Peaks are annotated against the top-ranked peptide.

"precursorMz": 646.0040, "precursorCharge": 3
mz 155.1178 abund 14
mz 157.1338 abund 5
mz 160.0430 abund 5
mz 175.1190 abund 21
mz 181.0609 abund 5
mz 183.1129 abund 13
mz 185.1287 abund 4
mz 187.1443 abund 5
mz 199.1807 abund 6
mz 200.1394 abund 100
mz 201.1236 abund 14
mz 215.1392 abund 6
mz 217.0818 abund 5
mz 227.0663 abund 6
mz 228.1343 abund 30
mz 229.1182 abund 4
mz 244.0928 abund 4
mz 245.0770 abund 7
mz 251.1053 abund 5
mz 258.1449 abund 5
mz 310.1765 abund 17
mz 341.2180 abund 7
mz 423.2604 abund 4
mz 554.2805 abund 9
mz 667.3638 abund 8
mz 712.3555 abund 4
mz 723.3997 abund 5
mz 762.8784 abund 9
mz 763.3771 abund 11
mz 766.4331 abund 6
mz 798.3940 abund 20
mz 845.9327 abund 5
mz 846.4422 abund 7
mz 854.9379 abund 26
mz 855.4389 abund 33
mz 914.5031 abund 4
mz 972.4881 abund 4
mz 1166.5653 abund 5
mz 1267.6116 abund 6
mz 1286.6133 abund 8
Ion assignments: 310.1765 y2, 423.2604 y3, 972.4881 y7, 1166.5653 y9, 1267.6116 y10, 712.3555 y11++, 762.8784 y12++, 798.3940 y13++, 854.9379 y14++, 228.1343 b2, 341.2180 b3, 845.9327 y14-H2O++, 200.1394 a2, 157.1338 internal LA-CO, 185.1287 internal LA, 258.1449 internal TK(+27.99), 763.3771 y12++ M+1, 855.4389 y14++ M+1
Plausible peptides:
#1 NILATK(+27.99)TGHSFWEIYK | 90%
Molecular formula: C91H134N22O25
Calculated mass: 1934.9890 Da
Precursor mass error: +0.6 ppm
Bond coverage: 9 of 15
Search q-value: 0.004
Source protein: Serine-protein kinase ATM (ATM, Q13315)
Position in protein: 1739-1754
Observed mass: 1934.990 Da

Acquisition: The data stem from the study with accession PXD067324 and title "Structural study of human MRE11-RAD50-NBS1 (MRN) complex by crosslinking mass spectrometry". The sample is from Homo sapiens. MRN (Expi293F) with 80 bp dsDNA, ATP and ATM crosslinked with BS3, SDS-PAGE, in-gel trypsin digestion, C18 StageTips; EASY-nLC 1200 55 cm C18 column, Orbitrap Exploris 480 DDA top10, stepped HCD; xiSEARCH crosslink search. The sample: material: purified recombinant MRN complex with ATM and DNA; strain: Expi293F (expression host); treatment: BS3 crosslinking with 80 bp dsDNA, ATP and ATM; extract: in-gel trypsin digest. The digest was prepared with trypsin. Instrument = Orbitrap Exploris 480. The software merged each recognised isotope cluster into one peak at charge 1.